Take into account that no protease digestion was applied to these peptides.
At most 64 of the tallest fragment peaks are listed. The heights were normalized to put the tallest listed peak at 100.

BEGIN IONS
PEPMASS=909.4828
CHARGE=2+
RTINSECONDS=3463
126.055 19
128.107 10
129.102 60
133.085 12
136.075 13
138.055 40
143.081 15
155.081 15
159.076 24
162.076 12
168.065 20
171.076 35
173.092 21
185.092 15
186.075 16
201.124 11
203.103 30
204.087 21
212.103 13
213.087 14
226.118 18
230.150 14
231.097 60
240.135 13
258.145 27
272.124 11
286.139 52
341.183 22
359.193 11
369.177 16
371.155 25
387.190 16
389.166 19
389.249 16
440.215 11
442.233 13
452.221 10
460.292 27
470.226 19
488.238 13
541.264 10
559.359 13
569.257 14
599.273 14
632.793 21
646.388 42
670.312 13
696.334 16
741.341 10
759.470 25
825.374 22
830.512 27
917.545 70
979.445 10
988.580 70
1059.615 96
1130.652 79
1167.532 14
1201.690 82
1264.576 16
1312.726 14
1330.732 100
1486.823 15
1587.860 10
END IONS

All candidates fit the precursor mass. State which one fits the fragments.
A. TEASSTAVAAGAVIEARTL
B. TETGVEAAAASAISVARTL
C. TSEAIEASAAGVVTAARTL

B, namely TETGVEAAAASAISVARTL. Matched ions (b and y): 5 for A, 17 for B and 4 for C.

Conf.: almost certain, 99%
Marked peaks: 143.081 internal AA; 159.076 internal TG; 201.124 internal IS; 203.103 a2; 213.087 b2-H2O; 231.097 b2; 240.135 internal TGV-H2O; 258.145 internal TGV; 272.124 internal EAA; 286.139 internal GVE; 359.193 internal SAIS; 371.155 b4-H2O; 387.190 internal ETGV; 389.166 b4; 389.249 y3; 460.292 y4; 470.226 b5-H2O; 488.238 b5; 559.359 y5; 599.273 b6-H2O; 646.388 y6; 670.312 b7-H2O; 741.341 b8-H2O; 759.470 y7; 830.512 y8; 917.545 y9; 988.580 y10; 1059.615 y11; 1130.652 y12; 1201.690 y13; 1312.726 y14-H2O; 1330.732 y14; 1486.823 y16; 1587.860 y17